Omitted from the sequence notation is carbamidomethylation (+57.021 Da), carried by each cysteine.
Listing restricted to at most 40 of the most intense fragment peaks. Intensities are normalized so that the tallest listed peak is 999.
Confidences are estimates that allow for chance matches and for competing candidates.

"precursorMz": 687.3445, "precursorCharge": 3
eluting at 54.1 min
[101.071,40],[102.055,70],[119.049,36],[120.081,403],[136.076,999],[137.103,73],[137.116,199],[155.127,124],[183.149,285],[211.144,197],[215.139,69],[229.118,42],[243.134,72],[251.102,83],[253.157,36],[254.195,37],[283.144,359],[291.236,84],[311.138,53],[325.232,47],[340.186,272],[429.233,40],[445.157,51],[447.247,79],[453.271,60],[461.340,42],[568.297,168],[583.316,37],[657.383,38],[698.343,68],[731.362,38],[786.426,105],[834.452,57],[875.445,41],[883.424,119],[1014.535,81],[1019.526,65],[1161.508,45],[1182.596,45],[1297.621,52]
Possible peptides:
1. FYPLEIDYGQDEEAVK(+8)K(+8) [secure, 98%]
Elemental formula: C82[13C]12H138N16[15N]4O31; Calculated mass: 2059.0121 Da; Precursor mass error: -0.2 ppm; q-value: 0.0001; Observed mass: 2059.012 Da; Order not fixed by the main ion series: F1-Y2, P3-I6, G9-Q10, D11-E13, A14-V15
Explained peaks:
155.127,y(1)
291.236,y(2)
461.340,y(4)
834.452,y(7)
1019.526,y(9)
1182.596,y(10)
1297.621,y(11)
875.445,y(15)²⁺
311.138,b(2)
137.116,y(1)-H2O
283.144,a(2)
183.149,int(PL-CO)
211.144,int(PL)
215.139,int(LE-CO)
229.118,int(ID)
243.134,int(LE)
340.186,int(PLE)
445.157,int(DEEA)
453.271,int(PLEI)
568.297,int(PLEID)
731.362,int(PLEIDY)
101.071,immonium Q
102.055,immonium E
120.081,immonium F
136.076,immonium Y

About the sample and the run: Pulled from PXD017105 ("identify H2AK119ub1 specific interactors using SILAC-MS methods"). The sample is from Homo sapiens. Sample details: strain: HEK293T; material: nuclear extract pull-down; extract: mononucleosome pull-down, in-gel digest; bait: H2AK119ub1 mononucleosome and unmodified H2A mononucleosome mixed. Protein cleavage by trypsin. Mass spectrometer Q Exactive, fragmentation HCD.